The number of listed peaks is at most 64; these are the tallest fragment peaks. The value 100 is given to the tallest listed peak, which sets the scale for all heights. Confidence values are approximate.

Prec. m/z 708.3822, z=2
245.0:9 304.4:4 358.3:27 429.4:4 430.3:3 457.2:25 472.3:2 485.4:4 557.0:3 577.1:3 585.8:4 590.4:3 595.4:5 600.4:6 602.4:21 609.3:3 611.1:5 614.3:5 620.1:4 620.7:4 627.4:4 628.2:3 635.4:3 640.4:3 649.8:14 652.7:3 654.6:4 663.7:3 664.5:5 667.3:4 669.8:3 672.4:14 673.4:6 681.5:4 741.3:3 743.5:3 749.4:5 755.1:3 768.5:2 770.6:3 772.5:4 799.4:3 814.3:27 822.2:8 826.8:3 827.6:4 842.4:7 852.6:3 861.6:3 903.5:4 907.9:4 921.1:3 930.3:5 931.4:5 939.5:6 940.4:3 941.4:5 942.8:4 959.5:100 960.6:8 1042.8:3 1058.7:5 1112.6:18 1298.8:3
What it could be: {"DEIVPLFNIAWV": 0.99}
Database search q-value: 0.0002 | From protein: Acetyl-CoA carboxylase (cut6, P78820) | Residues: 1674-1685 | Species: Schizosaccharomyces pombe | Neutral mass: 1414.750 Da | Residues whose order the peaks leave open: D1-E2, P5-L6, N8-A10
Matched peaks: 959.5 y8 | 814.3 b7 | 358.3 b3 | 457.2 b4 | 602.4 y5 | 1112.6 b10 | 245.0 b2 | 960.6 y8+i | 749.4 y6 | 1058.7 y9 | 667.3 b6 | 1298.8 b11

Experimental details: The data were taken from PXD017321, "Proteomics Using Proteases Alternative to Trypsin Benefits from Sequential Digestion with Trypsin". The sample was taken from Schizosaccharomyces pombe OY26. Sample details: strain: oy26; material: whole cell lysate; extract: in-gel digest with AspN. The peptides result from digestion with Asp-N. Tandem mass spectra were obtained on LTQ Orbitrap Elite by means of CID fragmentation. Fragment m/z values are accurate only to about 0.5.